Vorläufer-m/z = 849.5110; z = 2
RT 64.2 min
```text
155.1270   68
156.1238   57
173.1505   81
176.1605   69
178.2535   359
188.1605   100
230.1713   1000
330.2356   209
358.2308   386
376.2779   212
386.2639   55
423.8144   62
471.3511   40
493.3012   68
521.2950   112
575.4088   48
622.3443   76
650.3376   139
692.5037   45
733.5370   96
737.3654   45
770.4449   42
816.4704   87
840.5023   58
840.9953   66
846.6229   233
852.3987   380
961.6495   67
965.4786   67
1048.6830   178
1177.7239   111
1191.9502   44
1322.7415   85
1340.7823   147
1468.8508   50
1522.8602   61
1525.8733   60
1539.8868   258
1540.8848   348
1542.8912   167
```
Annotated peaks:
- y1, 376.2779
- y2, 733.5370
- y3, 846.6229
- y4, 961.6495
- y5, 1048.6830
- y6, 1177.7239
- y7, 1340.7823
- b1, 358.2308
- b2, 521.2950
- b3, 650.3376
- b4, 737.3654
- b5, 852.3987
- b6, 965.4786
- b7, 1322.7415
- a1, 330.2356
- a2, 493.3012
- a3, 622.3443
- precursor-H2O²⁺, 840.5023
- precursor-NH3²⁺, 840.9953
- int. LK(tmt), 471.3511
- whole tag, 230.1713
Rank 1: (tmt)-QYESDLK(tmt)K(tmt) (0.99)
Modifications: a TMT 6/10/11-plex tag on the N-terminus, a TMT 6/10/11-plex tag on K7 and a TMT 6/10/11-plex tag on K8; Theoretical neutral mass: 1696.9968 Da; Backbone bonds with an ion: 7 of 7; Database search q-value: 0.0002; Source protein: Putative signal transduction protein with CBS domains (Dhaf_1032, B8FZL8); Position in protein: 80-87; Organism: Desulfitobacterium hafniense

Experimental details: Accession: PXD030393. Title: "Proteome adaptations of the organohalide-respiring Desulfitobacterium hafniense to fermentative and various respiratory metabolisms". The sample analysed here came from Desulfitobacterium hafniense DCB-2. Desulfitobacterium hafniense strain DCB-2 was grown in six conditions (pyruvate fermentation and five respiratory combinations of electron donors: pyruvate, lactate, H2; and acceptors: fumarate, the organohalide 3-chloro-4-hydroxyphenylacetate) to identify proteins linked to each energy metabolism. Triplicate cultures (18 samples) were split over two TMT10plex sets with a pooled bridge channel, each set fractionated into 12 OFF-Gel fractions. Protease for the digest: trypsin. Setup: Orbitrap Fusion Lumos, HCD.